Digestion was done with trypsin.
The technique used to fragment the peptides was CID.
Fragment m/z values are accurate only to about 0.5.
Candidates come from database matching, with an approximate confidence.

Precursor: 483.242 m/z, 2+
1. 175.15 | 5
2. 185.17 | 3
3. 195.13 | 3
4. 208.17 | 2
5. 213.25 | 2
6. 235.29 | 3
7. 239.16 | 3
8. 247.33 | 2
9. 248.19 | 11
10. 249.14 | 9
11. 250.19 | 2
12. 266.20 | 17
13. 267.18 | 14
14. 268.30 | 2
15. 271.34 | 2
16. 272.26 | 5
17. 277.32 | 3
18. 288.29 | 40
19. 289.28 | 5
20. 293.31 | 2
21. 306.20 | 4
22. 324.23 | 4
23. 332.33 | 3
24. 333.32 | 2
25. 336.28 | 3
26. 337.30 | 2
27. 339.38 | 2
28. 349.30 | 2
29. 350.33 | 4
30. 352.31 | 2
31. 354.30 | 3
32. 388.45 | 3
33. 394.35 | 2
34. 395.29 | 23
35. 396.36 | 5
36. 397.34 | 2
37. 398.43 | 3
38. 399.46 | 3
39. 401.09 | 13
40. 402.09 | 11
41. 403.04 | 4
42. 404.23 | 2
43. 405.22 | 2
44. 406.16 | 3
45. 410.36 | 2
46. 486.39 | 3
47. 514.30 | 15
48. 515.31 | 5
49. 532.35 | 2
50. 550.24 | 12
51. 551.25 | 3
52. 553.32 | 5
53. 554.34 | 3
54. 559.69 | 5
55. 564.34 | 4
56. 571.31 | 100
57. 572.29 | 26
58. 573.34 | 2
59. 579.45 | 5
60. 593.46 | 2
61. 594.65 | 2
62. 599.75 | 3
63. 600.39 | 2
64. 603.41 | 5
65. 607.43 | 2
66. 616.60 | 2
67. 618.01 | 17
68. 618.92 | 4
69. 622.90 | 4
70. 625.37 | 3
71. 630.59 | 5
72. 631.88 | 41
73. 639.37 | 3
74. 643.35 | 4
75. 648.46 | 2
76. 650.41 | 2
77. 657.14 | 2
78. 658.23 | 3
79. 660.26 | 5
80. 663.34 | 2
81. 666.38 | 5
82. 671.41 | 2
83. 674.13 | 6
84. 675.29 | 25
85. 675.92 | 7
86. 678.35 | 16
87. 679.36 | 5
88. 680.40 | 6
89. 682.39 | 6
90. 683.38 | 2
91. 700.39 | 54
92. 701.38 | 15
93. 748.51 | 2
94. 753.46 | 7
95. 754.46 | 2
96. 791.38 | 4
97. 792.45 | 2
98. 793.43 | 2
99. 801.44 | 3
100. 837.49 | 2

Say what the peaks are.
| m/z | ion |
|---|---|
| 175.15 | y1 +R |
| 288.29 | y2 +L |
| 514.30 | y4 +PE |
| 571.31 | y5 +G |
| 700.39 | y6 +E |
| 266.20 | b3 +AGH |
| 395.29 | b4 +E |
| 678.35 | b7 +GPE |
| 791.38 | b8 +L |
| 553.32 | y5-H2O |
| 682.39 | y6-H2O |
| 248.19 | b3-H2O |
| 396.36 | b4 13C |
| 515.31 | y4 13C |
| 572.29 | y5 13C |
| 679.36 | b7 13C |
| 701.38 | y6 13C |
| 792.45 | b8 13C |

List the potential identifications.
AGHEGPELR - 99%

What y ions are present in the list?
y1, y2, y4, y5 and y6.